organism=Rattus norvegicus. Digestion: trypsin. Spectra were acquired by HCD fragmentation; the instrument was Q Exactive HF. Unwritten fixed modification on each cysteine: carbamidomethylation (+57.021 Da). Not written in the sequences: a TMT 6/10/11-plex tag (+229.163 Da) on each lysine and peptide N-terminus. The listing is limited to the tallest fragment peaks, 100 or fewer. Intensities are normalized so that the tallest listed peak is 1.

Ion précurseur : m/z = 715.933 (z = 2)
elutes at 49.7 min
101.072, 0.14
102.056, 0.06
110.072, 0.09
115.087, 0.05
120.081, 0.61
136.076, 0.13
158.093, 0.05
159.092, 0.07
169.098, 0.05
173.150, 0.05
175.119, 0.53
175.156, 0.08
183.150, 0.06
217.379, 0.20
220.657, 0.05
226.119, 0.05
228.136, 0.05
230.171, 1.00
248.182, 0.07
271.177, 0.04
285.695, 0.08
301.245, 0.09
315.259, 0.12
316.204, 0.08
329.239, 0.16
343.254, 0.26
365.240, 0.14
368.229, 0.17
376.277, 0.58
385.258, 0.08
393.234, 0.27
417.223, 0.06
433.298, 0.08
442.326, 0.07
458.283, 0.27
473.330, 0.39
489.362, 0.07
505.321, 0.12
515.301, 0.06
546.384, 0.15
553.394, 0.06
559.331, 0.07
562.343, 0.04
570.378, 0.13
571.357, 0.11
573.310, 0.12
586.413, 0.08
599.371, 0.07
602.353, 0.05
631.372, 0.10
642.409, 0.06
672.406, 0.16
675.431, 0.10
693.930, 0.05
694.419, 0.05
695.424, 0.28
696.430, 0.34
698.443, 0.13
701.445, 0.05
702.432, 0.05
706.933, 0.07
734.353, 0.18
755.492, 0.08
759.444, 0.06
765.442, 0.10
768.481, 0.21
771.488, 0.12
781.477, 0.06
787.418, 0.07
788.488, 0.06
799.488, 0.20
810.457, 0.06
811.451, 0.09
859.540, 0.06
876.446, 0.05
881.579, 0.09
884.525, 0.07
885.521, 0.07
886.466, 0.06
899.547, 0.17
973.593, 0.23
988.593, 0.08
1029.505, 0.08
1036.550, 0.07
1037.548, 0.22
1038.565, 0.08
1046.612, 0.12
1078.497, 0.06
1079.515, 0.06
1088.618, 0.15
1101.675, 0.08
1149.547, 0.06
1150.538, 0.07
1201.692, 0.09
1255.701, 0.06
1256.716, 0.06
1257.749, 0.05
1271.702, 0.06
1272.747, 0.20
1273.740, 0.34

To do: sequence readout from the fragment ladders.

The precursor is at m/z 715.933, its charge is 2+, and its neutral mass is 1429.851 Da.

y series, read from the C-terminus, beginning at water plus a proton (19.018):
y1 175.119: +156.101 = R
y3 385.258: +210.139 = a gap, perhaps L/I + P
y(n) 759.444: +374.186 = a gap that this step does not resolve
y(n) 973.593: +214.149 = a gap, perhaps L/I + T
y(n) 1088.618: +115.025 = D
From the last y ion to the whole peptide (MH+): 342.24 = L/I with the terminal +229.16

b ladder, starting at 1.007 for a proton, read from the N-terminus:
b1 343.254: +342.247 = L/I with the terminal +229.16
b2 458.283: +115.029 = D
b3 559.331: +101.048 = T
b4 672.406: +113.075 = L/I
b5 771.488: +99.082 = V
b6 899.547: +128.059 = Q
b7 1046.612: +147.065 = F
Going from the last b ion to the whole peptide (MH+ minus water): 366.24 = a gap that this step does not resolve

These singly charged ions give only part of the sequence: LDTLVQF[gap 210.139]R. L is written for L/I.

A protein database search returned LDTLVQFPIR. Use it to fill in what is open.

210.139: PI, 210.137 by calculation
The whole peptide comes to 1429.850 Da, against 1429.851 measured.

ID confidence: very strong
Peaks accounted for: 101.072 immonium Q, 120.081 immonium F, 158.093 y1-NH3, 175.119 y1, 230.171 tag ion, 271.177 y2-NH3, 315.259 a1, 343.254 b1, 368.229 y3-NH3, 385.258 y3, 458.283 b2, 515.301 y4-NH3, 559.331 b3, 672.406 b4, 706.933 prec-H2O 2+, 759.444 y6, 771.488 b5, 899.547 b6, 973.593 y8, 1046.612 b7, 1088.618 y9